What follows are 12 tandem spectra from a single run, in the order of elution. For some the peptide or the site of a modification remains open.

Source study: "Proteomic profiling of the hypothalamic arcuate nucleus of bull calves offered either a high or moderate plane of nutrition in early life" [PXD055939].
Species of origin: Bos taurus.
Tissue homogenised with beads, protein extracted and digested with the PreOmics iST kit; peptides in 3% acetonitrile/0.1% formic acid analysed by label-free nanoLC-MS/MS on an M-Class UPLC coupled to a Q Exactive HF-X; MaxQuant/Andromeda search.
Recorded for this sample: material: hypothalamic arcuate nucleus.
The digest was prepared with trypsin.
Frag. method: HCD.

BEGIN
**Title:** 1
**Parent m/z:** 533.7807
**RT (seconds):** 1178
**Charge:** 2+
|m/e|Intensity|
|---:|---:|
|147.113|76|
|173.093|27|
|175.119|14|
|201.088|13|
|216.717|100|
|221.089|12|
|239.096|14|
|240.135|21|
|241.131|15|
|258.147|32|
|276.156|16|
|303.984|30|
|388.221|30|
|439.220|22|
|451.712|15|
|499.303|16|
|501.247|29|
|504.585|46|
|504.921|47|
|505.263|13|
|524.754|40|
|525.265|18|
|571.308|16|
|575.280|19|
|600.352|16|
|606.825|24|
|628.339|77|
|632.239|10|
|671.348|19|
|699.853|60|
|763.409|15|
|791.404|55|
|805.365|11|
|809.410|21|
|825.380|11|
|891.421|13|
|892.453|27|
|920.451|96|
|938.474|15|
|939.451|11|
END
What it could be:
#1 TRIQEYEK [99%]
Fragment assignments:
  147.113 y1
  241.131 b2-NH3
  258.147 y2-H2O
  276.156 y2
  439.220 y3
  499.303 b4
  525.265 prec-NH3 2+
  600.352 a5
  628.339 b5
  763.409 a6
  791.404 b6
  809.410 y6
  892.453 a7
  920.451 b7

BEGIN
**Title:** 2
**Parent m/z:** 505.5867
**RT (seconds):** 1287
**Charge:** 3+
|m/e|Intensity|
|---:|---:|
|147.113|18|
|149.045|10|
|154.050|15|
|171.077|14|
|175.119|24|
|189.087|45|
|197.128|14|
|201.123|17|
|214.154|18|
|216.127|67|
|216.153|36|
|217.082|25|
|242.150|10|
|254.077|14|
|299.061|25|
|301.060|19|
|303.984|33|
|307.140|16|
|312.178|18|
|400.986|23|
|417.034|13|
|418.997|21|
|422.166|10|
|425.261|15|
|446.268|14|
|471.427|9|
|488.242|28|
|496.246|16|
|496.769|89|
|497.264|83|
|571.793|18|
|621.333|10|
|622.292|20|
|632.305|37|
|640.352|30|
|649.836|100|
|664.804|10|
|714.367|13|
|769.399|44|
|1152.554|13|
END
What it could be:
#1 SEGVERGPEQEAVK [90%]
Fragment assignments:
  147.113 y1
  189.087 a2
  217.082 b2
  446.268 y4
  571.793 y10 2+
  621.333 y11 2+
  649.836 y12 2+
  714.367 y13 2+

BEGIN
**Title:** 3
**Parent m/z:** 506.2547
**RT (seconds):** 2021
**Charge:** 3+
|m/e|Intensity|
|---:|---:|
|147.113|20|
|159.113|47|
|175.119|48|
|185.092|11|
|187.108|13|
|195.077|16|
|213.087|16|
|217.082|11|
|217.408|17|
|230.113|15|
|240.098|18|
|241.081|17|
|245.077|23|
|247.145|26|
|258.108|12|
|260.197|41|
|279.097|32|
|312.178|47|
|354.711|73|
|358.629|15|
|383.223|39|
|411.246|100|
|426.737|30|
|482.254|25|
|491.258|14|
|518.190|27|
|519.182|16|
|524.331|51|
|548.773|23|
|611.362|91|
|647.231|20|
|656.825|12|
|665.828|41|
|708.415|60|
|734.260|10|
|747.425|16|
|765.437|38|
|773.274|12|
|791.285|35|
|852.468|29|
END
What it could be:
#1 SVEEEDRVLSPEK [60%]
#2 something else [40%]
Fragment assignments:
  147.113 y1
  159.113 a2
  187.108 b2
  656.825 y11-H2O 2+
  665.828 y11 2+
Likely also present: QEYDESGPSIVHR (3+, m/z 506.24): y1 175.119, b2 258.108, y2 312.178, y3 411.246, y4 524.331, y5 611.362, y6 708.415, y7 765.437, y8 852.468

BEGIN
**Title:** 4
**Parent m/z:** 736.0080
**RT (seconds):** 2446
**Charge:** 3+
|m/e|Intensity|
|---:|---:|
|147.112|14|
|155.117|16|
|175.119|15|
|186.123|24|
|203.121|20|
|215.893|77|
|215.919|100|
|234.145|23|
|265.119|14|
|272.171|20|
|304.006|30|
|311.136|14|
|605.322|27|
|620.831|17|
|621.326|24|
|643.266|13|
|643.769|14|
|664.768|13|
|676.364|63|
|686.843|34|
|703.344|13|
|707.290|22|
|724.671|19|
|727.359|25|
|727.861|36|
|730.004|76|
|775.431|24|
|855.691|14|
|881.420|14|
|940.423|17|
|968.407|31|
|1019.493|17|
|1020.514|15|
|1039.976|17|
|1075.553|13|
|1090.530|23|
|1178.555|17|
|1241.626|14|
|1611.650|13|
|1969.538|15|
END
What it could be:
#1 QAQQERDEMADEVANGSLSK [90%]
Fragment assignments:
  147.112 y1
  234.145 y2
  311.136 b3-NH3
  605.322 y6
  643.266 b11-NH3 2+
  643.769 b11-NH3 2+ isotope
  676.364 y7
  707.290 b12-H2O 2+
  730.004 prec-H2O 3+
  775.431 y8
  968.407 b8-NH3
  1019.493 y10
  1090.530 y11

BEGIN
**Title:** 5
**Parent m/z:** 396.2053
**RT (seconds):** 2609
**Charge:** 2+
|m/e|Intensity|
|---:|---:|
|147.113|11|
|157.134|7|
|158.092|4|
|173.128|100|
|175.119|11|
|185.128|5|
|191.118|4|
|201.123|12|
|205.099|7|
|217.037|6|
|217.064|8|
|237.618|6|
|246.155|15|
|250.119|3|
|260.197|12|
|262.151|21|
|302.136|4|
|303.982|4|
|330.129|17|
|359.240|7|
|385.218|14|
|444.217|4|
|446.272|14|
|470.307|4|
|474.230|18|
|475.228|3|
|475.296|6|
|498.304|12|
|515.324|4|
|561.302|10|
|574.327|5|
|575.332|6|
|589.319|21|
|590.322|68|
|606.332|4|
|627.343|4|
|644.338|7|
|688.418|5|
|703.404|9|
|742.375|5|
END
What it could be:
#1 FGLPDSR [99%]
Fragment assignments:
  158.092 y1-NH3
  175.119 y1
  205.099 b2
  237.618 y4 2+
  262.151 y2
  474.230 y4
  644.338 y6

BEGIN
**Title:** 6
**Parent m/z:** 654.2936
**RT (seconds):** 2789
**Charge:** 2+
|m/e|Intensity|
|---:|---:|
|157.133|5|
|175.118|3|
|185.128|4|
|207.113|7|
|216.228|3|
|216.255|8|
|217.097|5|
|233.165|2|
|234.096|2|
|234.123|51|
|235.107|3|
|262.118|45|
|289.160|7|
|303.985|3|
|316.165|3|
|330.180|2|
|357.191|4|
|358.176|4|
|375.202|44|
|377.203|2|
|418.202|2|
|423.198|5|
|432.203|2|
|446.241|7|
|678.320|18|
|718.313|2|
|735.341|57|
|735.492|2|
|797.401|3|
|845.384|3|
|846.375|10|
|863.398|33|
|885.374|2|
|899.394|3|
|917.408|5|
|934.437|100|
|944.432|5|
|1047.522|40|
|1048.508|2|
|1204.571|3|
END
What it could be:
#1 SFEM(+15.99)SSFVETK [90%]
Fragment assignments:
  207.113 a2
  217.097 b2-H2O
  235.107 b2
  377.203 y3
  797.401 y7
  944.432 y8

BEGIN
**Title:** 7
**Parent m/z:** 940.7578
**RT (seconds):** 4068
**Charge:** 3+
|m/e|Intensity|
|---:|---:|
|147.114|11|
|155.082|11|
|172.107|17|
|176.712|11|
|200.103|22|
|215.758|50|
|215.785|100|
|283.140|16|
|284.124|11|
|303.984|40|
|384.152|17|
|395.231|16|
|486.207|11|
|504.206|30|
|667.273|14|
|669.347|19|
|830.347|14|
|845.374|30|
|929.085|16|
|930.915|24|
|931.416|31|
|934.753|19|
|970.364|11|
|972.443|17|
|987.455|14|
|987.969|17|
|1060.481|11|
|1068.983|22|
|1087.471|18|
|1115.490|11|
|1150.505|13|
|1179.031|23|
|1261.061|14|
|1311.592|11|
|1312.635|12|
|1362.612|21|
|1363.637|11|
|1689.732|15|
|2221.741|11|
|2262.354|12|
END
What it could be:
#1 QATYGYYLGNPTEFQDTSDHHTFK [99%]
Fragment assignments:
  147.114 y1
  172.107 a2
  200.103 b2
  283.140 b3-H2O
  284.124 b3-NH3
  395.231 y3
  504.206 b5-NH3
  667.273 b6-NH3
  669.347 y5
  830.347 b7-NH3
  845.374 y14 2+
  930.915 y16 2+
  931.416 y16 2+ isotope
  934.753 prec-H2O 3+
  972.443 y8
  987.455 y17 2+
  1060.481 y18-NH3 2+
  1068.983 y18 2+
  1087.471 y9
  1150.505 y19 2+
  1179.031 y20 2+
  1311.592 b12-H2O
  1362.612 y11
  1689.732 y14

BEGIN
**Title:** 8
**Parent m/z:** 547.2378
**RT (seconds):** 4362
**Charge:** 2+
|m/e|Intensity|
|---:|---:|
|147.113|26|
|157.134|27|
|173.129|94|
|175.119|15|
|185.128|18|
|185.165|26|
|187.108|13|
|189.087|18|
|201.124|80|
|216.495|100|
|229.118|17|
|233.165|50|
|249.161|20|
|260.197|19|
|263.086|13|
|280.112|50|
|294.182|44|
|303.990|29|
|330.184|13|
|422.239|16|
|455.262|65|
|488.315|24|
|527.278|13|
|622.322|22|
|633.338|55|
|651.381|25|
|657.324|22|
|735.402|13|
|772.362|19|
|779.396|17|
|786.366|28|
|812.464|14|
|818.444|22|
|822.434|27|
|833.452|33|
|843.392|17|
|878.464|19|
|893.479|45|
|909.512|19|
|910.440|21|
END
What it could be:
#1 C(+57.02)FEFTDFK [90%]
Fragment assignments:
  147.113 y1
  280.112 a2
  294.182 y2
  657.324 y5
  786.366 y6

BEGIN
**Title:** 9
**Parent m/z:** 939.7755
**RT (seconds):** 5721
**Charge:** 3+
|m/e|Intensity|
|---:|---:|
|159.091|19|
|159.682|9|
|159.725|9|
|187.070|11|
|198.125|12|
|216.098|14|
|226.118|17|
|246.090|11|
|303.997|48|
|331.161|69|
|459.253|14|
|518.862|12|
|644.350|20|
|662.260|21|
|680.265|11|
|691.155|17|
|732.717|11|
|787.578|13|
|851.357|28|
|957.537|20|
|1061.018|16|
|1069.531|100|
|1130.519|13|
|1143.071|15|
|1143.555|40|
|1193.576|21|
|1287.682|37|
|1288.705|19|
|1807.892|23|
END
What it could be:
#1 ADMNTFPNFTFEDPKFEVVEKPQS [90%]
Fragment assignments:
  187.070 b2
  216.098 y2-H2O
  226.118 internal PQ
  246.090 internal MN
  331.161 y3
  459.253 y4
  644.350 y11 2+
  662.260 b6-H2O
  680.265 b6
  1061.018 y18-NH3 2+
  1069.531 y18 2+
  1143.071 y19 2+
  1193.576 y20 2+
  1287.682 y11

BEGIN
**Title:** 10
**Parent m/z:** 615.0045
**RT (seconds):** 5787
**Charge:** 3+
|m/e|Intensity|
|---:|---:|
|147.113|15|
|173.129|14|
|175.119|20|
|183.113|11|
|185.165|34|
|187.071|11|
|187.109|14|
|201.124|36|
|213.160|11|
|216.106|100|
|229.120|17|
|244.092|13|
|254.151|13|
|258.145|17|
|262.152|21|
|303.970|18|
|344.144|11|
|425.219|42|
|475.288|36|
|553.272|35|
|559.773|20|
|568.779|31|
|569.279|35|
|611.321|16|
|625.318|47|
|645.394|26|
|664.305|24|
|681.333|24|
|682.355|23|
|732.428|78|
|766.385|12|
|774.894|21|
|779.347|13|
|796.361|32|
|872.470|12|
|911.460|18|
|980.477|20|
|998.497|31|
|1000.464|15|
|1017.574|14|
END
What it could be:
#1 VLDLHAFDSLSGISLQK [99%]
Fragment assignments:
  147.113 y1
  185.165 a2
  213.160 b2
  258.145 y2-NH3
  475.288 y4
  645.394 y6
  732.428 y7
  872.470 y16 2+
  911.460 b8
  980.477 b9-H2O
  998.497 b9

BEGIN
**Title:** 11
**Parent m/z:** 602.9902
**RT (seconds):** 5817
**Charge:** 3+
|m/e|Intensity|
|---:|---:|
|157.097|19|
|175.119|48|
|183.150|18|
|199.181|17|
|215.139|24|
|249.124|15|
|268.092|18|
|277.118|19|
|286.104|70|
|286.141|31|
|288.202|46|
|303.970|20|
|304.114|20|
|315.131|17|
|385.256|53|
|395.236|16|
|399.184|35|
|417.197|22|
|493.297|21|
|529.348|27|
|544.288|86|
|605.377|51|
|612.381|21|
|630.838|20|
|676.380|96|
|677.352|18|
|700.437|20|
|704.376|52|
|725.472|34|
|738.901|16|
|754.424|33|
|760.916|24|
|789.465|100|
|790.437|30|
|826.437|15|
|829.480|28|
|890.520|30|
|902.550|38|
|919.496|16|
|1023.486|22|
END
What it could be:
#1 GDLLFLTNFREDPIR isolated at M+1 [85%]
#2 something else [15%]
Fragment assignments:
  175.119 y1
  286.141 b3
  288.202 y2
  385.256 y3
  630.838 y10 2+
  704.376 y11 2+
  760.916 y12 2+

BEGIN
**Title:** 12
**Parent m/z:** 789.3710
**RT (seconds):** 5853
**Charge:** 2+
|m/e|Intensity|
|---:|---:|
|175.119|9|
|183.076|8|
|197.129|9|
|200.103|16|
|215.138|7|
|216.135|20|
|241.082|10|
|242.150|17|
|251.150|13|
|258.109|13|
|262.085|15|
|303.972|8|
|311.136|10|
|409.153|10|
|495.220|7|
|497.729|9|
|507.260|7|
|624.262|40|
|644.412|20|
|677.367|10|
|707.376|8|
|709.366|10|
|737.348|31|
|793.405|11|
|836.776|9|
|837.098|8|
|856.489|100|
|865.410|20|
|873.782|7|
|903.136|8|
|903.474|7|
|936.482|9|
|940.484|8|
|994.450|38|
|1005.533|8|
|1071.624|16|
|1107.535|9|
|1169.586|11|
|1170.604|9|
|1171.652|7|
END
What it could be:
#1 M(+15.99)NFSDFLTVMTQK [90%]
Fragment assignments:
  262.085 b2
  409.153 b3
  507.260 y4
  707.376 y6
  1169.586 y10